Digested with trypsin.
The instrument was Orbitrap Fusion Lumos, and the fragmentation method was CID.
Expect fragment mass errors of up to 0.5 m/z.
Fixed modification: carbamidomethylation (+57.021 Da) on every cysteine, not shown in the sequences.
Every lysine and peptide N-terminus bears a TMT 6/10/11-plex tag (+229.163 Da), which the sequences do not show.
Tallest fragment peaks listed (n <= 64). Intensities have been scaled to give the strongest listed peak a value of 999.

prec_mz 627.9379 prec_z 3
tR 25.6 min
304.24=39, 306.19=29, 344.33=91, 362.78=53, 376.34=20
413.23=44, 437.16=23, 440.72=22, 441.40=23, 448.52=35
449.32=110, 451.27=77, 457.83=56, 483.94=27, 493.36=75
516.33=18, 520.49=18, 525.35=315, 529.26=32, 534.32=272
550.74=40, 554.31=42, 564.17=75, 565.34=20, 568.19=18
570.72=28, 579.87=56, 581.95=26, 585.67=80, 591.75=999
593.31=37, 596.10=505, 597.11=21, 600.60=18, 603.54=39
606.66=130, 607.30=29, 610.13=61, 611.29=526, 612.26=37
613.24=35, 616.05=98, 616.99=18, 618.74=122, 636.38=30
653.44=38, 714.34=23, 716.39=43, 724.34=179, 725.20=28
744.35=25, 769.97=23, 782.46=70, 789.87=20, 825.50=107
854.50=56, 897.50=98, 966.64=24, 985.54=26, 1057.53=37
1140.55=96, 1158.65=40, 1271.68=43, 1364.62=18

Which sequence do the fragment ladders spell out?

From precursor m/z 627.9379 and charge 3+, the neutral mass comes to 1880.792 Da.

Stepping through the y ions from the C-terminus, beginning from water plus a proton (19.018):
y2 304.24: +285.22 = a gap (could be E + R, or V + W, in either order)
y3 451.27: +147.03 = possibly F, or M(+15.99)
y4 611.29: +160.02 = C(+57.02)
y5 724.34: +113.05 = L/I
y6 825.50: +101.16 = T
y7 985.54: +160.04 = C(+57.02)
Final y -> MH+: 896.26 = a stretch of undetermined residues

b ladder (N-terminus first), start = proton (1.007):
b1 344.33: +343.32 = N with the terminal +229.16
b2 441.40: +97.07 = P
b4 653.44: +212.04 = a gap (could be D + P, or L/I + V, in either order)
b5 782.46: +129.02 = E
b6 897.50: +115.04 = D
b7 1057.53: +160.03 = C(+57.02)
b8 1158.65: +101.12 = T
b9 1271.68: +113.03 = L/I

From these steps alone: NP<212.04>EDCTLC<147.03><285.22>. L stands for leucine or isoleucine, which have the same mass.

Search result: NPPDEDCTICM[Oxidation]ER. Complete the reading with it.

212.04: PD, 212.080 by calculation
147.03: M[Oxidation], 147.035 by calculation
285.22: ER, 285.144 by calculation
The peptide's calculated mass is 1880.791 Da.

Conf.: 99%
Peak annotations:
ion	m/z
y_2	304.24
y_3	451.27
y_4	611.29
y_4^2	306.19
y_5	724.34
y_5^2	362.78
y_6	825.50
y_7	985.54
y_7^2	493.36
y_8^2	550.74
y_12^2	769.97
b_1	344.33
b_2	441.40
b_4	653.44
b_5	782.46
b_6	897.50
b_6^2	449.32
b_7	1057.53
b_7^2	529.26
b_8	1158.65
b_8^2	579.87
b_9	1271.68
b_10^2	716.39
b_11^2	789.87
b_12^2	854.50
y_4-18	593.31
b_8-18	1140.55
y_9-18^2 or y_9-17^2	606.66
y_4 13C	612.26
y_5 13C	725.20